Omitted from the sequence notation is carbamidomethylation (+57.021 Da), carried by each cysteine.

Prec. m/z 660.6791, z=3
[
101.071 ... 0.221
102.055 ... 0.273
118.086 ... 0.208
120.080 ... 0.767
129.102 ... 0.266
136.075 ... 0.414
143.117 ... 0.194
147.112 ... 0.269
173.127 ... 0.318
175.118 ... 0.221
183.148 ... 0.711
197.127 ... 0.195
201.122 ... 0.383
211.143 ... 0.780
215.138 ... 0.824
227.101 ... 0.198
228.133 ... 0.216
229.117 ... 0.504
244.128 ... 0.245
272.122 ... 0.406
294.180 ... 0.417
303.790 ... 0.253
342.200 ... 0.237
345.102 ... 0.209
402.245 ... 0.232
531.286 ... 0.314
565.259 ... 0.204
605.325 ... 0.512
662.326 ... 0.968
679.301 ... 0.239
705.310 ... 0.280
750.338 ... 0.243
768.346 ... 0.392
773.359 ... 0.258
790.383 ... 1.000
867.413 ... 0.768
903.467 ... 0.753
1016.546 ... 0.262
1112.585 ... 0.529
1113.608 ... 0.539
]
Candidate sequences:
#1 EPLNEGGAVPLLQMEINR (very high)
Modified residues: none
Molecular formula: C85H142N24O28S
Calculated monoisotopic mass: 1979.0146 Da
Precursor mass error: +0.4 ppm
Intensity explained: 55%
Cleavages seen: 10 of 17
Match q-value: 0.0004
From protein: Leucine zipper transcription factor-like protein 1 (LOC116298142, A0A6P8IBW7)
Residues: 142-159
Precursor neutral mass: 1979.015 Da
Matched peaks: 175.12 y1, 402.25 y3, 531.29 y4, 662.33 y5, 790.38 y6, 903.47 y7, 1016.55 y8, 1113.61 y9, 227.10 b2, 768.35 b8, 867.41 b9, 773.36 y6-NH3, 565.26 b5-H2O, 679.30 b7-H2O, 750.34 b8-H2O, 102.06 a1, 183.15 int(PL-CO), 197.13 int(VP), 211.14 int(PL), 228.13 int(LN), 101.07 immonium Q

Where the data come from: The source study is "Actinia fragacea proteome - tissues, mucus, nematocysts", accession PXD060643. The sample analysed here came from Actinia fragacea. Recorded for this sample: extract: SDT buffer protein extract, trypsin digest. Digestion enzyme: trypsin. Mass spectrometer: Q Exactive HF. Fragmentation method: HCD.